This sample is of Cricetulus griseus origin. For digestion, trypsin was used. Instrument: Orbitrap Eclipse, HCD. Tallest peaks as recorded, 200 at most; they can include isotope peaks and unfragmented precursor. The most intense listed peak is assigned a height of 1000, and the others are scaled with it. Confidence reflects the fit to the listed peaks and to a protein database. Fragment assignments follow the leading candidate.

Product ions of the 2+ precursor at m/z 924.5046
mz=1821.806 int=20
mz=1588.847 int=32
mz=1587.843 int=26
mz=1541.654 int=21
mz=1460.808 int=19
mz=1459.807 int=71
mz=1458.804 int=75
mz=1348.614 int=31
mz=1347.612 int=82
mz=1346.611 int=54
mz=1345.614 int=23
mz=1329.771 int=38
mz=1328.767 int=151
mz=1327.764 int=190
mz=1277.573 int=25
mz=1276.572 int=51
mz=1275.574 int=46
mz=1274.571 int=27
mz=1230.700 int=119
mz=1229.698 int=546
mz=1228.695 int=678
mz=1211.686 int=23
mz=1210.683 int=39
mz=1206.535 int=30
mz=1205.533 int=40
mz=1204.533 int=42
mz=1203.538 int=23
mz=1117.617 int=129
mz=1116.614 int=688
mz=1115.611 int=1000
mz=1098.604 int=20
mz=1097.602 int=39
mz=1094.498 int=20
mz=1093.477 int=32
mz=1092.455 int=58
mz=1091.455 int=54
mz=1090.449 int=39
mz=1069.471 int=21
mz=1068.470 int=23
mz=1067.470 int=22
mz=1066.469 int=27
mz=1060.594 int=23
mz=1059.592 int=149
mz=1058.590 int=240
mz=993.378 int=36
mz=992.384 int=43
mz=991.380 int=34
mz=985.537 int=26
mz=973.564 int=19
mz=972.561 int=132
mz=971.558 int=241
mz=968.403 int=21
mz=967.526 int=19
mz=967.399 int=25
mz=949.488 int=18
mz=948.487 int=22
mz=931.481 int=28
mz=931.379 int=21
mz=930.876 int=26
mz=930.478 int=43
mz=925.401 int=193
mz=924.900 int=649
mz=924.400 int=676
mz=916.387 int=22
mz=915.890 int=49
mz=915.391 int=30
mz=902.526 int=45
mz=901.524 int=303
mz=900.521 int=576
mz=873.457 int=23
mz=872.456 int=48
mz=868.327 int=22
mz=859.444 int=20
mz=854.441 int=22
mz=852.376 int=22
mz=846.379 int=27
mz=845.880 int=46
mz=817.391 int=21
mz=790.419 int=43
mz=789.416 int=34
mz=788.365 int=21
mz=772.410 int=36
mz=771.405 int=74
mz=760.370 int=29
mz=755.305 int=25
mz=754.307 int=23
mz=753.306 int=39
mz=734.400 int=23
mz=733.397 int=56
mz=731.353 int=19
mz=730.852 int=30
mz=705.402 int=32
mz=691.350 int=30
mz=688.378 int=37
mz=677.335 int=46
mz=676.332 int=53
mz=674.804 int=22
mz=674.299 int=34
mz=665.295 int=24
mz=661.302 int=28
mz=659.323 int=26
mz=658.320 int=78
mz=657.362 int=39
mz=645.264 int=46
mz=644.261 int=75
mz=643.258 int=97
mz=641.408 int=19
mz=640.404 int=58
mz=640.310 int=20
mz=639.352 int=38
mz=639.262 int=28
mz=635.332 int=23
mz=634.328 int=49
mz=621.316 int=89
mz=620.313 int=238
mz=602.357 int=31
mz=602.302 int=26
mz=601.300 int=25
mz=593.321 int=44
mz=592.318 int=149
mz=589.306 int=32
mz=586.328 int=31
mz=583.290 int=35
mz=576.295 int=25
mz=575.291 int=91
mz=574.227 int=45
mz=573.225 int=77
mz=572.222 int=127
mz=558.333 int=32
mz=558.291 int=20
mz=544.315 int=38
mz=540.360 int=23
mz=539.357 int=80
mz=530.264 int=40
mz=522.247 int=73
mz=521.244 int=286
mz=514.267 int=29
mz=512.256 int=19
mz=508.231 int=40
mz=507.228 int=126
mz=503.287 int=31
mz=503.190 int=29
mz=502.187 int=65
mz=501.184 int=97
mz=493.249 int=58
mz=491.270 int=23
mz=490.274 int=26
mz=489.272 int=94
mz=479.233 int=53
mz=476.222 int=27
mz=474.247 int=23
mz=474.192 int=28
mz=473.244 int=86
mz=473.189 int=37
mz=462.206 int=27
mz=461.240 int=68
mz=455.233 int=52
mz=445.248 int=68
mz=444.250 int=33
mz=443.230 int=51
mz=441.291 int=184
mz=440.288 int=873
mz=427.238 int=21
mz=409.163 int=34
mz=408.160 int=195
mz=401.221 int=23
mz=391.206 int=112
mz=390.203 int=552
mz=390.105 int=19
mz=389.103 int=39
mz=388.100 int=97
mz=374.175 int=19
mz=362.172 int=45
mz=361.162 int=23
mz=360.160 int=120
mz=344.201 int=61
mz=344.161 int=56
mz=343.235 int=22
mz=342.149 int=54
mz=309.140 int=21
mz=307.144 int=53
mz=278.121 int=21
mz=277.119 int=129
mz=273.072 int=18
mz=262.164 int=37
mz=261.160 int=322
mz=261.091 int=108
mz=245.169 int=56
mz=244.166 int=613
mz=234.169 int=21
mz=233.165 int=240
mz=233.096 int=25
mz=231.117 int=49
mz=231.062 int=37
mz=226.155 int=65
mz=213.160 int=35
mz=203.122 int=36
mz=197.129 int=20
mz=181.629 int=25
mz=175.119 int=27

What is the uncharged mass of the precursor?
Computed: 1846.995 Da. Method: (m/z − 1.00728) × 2.

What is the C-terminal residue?
K (lysine).

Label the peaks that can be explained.
244.166 y2
343.235 y3
440.288 y4
539.357 y5
640.404 y6
900.521 y8
971.558 y9
1058.590 y10
1115.611 y11
1228.695 y12
1327.764 y13
1458.804 y14
1587.843 y15
261.160 b2
390.203 b3
521.244 b4
620.313 b5
733.397 b6
790.419 b7
948.487 b9
226.155 y2-H2O
1097.602 y11-H2O
1210.683 y12-H2O
602.302 b5-H2O
859.444 b8-H2O
930.478 b9-H2O
233.165 a2
493.249 a4
592.318 a5
705.402 a6
197.129 VP internal
203.122 MV-CO internal
213.160 VL internal
231.117 MV internal
233.096 EM-CO internal
261.091 EM internal
277.119 FE internal
342.149 EMV-H2O internal
344.161 PYT-H2O internal
344.201 MVL internal
360.160 EMV internal
362.172 PYT internal
401.221 MVLG internal
408.160 FEM internal
461.240 PYTV internal
473.244 EMVL internal
507.228 FEMV internal
558.291 PYTVP internal
657.362 PYTVPV internal
234.169 a2 isotope
245.169 y2 isotope
262.164 b2 isotope
278.121 FE internal isotope
361.162 EMV internal isotope
391.206 b3 isotope
409.163 FEM internal isotope
441.291 y4 isotope
474.247 EMVL internal isotope
508.231 FEMV internal isotope
522.247 b4 isotope
540.360 y5 isotope
593.321 a5 isotope
621.316 b5 isotope
641.408 y6 isotope
734.400 b6 isotope
901.524 y8 isotope
902.526 y8 2nd isotope
931.481 b9-H2O isotope
949.488 b9 isotope
972.561 y9 isotope
973.564 y9 2nd isotope
1059.592 y10 isotope
1060.594 y10 2nd isotope
1098.604 y11-H2O isotope
1116.614 y11 isotope
1117.617 y11 2nd isotope
1211.686 y12-H2O isotope
1229.698 y12 isotope
1230.700 y12 2nd isotope
1328.767 y13 isotope
1329.771 y13 2nd isotope
1459.807 y14 isotope
1460.808 y14 2nd isotope
1588.847 y15 isotope

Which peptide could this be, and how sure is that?
LFEMVLGSAPYTVPVPK
How sure: 0.99

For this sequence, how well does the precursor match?
By calculation the m/z is 924.5024, which means an error of +2.4 ppm.

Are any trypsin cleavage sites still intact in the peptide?
None were missed.

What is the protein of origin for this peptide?
MICOS complex subunit MIC60 (Immt, A0A9J7GG24), residues 85 to 101 (other genes whose proteins hold it: 1).